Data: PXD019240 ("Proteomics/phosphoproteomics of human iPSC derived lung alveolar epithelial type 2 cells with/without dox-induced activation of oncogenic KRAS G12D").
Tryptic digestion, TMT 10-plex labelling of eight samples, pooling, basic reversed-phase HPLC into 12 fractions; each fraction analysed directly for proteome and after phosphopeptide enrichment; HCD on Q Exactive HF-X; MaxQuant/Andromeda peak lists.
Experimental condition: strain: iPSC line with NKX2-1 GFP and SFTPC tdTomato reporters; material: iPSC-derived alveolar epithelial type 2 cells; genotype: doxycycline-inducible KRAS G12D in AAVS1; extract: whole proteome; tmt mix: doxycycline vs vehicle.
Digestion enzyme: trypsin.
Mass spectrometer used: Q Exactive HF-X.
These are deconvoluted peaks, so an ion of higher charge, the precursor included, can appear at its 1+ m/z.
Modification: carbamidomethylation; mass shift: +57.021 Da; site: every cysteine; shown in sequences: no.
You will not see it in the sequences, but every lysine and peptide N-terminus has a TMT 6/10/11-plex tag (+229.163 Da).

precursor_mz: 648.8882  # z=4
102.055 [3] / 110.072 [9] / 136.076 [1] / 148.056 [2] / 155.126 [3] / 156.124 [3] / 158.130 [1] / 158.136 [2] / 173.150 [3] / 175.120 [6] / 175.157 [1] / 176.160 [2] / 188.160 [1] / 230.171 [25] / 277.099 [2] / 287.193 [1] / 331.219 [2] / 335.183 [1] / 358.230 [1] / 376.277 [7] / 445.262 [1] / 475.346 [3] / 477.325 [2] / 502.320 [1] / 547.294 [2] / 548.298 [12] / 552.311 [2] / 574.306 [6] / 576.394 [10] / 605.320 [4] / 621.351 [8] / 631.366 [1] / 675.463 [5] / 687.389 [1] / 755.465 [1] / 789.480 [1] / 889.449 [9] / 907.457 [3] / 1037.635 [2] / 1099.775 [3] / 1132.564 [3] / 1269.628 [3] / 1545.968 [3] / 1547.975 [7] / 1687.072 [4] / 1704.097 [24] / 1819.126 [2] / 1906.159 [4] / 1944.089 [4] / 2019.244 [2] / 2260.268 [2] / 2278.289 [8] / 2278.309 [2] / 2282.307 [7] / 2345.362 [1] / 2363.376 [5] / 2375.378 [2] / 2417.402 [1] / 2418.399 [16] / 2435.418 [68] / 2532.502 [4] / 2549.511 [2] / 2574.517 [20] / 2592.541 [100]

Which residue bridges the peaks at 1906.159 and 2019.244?
gap=113.085; residue=leucine or isoleucine (L/I); residue mass=113.084

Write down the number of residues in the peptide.
15 amino acid residues.

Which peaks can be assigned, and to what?
mz,ion
175.120,y1 +R
1099.775,y5
1704.097,y8 +SCK
1819.126,y9 +D
1906.159,y10 +S
2019.244,y11 +I
287.193,b1 +G
358.230,b2 +A
445.262,b3 +S
574.306,b4 +E
687.389,b5 +I
889.449,b7 +SD
1687.072,y8-NH3
2592.541,p
102.055,immonium E
230.171,tag ion

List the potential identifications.
GASEISDSCKPLKKR (prob. 0.99)